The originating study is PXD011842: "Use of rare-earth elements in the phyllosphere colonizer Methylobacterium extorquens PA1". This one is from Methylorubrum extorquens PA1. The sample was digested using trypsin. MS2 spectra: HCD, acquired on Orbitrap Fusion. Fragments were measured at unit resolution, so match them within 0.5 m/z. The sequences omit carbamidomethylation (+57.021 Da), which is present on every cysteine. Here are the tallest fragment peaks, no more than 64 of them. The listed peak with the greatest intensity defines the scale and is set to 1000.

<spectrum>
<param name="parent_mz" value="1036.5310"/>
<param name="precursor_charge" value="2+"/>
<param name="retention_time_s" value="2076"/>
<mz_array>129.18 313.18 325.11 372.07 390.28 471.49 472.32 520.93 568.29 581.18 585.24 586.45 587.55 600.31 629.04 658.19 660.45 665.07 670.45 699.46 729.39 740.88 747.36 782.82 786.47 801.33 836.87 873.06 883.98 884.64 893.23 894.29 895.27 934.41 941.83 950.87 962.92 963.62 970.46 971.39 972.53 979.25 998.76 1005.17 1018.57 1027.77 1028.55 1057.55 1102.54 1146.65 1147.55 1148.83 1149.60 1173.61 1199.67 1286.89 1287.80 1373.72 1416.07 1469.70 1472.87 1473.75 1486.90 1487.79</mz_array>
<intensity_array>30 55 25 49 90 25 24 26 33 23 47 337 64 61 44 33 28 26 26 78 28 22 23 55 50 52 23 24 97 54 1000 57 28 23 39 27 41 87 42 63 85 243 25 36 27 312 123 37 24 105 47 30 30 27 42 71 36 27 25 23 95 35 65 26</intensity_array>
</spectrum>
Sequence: N[+0.9840]GDPSKGETNTATVLPVKDK - strong
Modified residues: deamidation on N1
Error: +2.0 ppm
Intensity explained: 61%
Backbone bonds with an ion: 10 of 19
Precursor neutral mass: 2071.047 Da
Ions assigned:
y1-18	129.18
y3	390.28
y5	586.45
y5 M+1	587.55
b6	600.31
b8	786.47
y17-18^2+	883.98
y17^2+	893.23
b19^2+	963.62
y19^2+	979.25
p-18^2+	1027.77
b11	1102.54
b12	1173.61
y12	1286.89
y12 M+1	1287.80
b14	1373.72
b15-17	1469.70
y14	1472.87
y14 M+1	1473.75
b15	1486.90
b15 M+1	1487.79